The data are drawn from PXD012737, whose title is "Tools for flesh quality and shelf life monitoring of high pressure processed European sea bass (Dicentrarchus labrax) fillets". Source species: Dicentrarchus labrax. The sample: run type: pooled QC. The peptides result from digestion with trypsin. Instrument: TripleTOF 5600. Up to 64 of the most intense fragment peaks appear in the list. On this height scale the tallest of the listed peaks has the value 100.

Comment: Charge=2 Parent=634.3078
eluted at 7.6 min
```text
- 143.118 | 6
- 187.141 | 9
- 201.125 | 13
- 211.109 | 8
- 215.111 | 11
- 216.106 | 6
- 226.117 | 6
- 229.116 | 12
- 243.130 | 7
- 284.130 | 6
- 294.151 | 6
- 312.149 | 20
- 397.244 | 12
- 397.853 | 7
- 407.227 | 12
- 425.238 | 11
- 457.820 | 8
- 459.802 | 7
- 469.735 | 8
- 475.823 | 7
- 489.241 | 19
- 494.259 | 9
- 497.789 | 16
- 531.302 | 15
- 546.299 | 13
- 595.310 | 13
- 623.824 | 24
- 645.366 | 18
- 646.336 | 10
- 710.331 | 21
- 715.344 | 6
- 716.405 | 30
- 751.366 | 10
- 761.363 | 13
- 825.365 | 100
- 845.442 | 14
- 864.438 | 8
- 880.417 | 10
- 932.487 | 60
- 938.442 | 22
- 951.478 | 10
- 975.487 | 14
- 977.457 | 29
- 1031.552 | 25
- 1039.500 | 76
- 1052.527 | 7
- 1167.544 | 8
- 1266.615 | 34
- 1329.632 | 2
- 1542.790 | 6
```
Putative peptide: EVTIDDTSM(ox)IK (confidence 99%)
Formula: C52H90N12O22S
Monoisotopic mass: 1266.6013 Da
Precursor error: -0.2 ppm
Explained intensity: 44%
Cleavages seen: 7 of 10
From protein: Titin (A0A8P4FY84)
Protein positions: 4720-4730
Protein's organism: Dicentrarchus labrax
Neutral mass: 1266.601 Da
Annotated peaks: 407.227 (y3), 494.259 (y4), 595.310 (y5), 710.331 (y6), 825.365 (y7), 938.442 (y8), 469.735 (y8++), 1039.500 (y9), 229.116 (b2), 646.336 (y6-CH4SO), 761.363 (y7-CH4SO), 975.487 (y9-CH4SO), 211.109 (b2-H2O), 312.149 (b3-H2O), 425.238 (b4-H2O), 201.125 (a2)